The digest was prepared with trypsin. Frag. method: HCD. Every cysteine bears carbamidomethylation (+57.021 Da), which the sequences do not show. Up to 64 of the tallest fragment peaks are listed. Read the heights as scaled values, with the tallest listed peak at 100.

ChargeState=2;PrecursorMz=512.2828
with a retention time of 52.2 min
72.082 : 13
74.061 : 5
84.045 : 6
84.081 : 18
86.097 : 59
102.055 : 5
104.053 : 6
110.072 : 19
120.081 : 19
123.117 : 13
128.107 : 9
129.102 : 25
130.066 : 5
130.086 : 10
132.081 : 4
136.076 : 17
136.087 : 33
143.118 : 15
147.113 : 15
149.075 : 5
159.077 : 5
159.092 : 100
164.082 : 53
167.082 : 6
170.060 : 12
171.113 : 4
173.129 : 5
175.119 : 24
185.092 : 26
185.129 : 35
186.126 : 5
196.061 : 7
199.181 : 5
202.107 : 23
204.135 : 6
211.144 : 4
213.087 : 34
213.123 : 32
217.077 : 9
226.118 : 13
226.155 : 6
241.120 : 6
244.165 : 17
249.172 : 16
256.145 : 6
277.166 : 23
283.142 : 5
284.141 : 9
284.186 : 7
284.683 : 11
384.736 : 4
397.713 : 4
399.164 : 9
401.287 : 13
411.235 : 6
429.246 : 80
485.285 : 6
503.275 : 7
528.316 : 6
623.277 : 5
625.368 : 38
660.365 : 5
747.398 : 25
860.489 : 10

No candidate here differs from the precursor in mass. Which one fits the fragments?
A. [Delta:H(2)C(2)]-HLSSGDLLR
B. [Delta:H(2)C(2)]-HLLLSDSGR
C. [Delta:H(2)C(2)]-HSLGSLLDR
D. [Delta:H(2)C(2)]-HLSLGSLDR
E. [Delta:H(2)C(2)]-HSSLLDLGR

A, namely [Delta:H(2)C(2)]-HLSSGDLLR. b and y ion matches: 9 for A, 5 for B, 4 for C, 6 for D and 4 for E.

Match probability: 85%
Peak annotations: {"86.097": "L/I immonium", "164.082": "b1", "136.087": "a1", "747.398": "y7", "175.119": "y1", "277.166": "b2", "110.072": "H immonium", "249.172": "a2", "401.287": "y3", "226.118": "b4++", "860.489": "y8", "503.275": "prec-H2O++", "623.277": "b6", "660.365": "y6"}